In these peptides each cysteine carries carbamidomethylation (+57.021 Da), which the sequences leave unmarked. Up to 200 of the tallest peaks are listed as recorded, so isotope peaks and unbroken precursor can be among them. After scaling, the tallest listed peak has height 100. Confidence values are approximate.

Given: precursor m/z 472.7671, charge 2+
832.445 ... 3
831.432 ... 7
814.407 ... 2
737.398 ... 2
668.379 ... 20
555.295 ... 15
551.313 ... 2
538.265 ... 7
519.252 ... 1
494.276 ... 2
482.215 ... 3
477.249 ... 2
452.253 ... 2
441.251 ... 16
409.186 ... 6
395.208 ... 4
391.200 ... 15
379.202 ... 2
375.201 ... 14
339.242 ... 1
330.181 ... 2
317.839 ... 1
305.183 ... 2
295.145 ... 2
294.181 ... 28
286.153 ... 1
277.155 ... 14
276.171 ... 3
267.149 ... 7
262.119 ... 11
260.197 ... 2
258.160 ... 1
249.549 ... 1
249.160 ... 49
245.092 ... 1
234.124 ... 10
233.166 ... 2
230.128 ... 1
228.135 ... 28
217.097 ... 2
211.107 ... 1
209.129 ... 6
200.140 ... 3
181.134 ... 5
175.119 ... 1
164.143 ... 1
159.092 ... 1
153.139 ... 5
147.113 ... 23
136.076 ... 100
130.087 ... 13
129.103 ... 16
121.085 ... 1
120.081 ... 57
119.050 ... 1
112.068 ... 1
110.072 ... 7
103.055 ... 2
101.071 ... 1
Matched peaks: y1 +K = 147.113, y2 +F = 294.181, y3 +F = 441.251, y4 +N = 555.295, y5 +I = 668.379, b2 +LY = 277.155, y1-H2O = 129.103, y1-NH3 = 130.087, y2-H2O = 276.171, y4-NH3 = 538.265, a2 = 249.160, internal IN-CO = 200.140, internal IN = 228.135, internal NF-CO = 234.124, internal NF = 262.119, internal FF-CO = 267.149, internal FF = 295.145, internal INF = 375.201, internal YIN = 391.200, internal NFF = 409.186, Imm-F = 120.081, Imm-Y = 136.076, Imm-F+i = 121.085
Candidate: LYINFFK
Assignment confidence: 99%
Modifications: none; Calculated mass: 943.5167 Da; Precursor error: +3.1 ppm; Cleavages seen: 5 of 6; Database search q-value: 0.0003; From protein: Uncharacterized protein (TPE_1064, S5ZTV4); Residues: 137-143; Neutral mass: 943.520 Da

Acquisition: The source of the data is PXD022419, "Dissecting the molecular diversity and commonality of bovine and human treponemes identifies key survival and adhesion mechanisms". Experimental condition: organism: Treponema pedis; material: cell pellet. enzyme=trypsin. For these measurements the instrument was Q Exactive.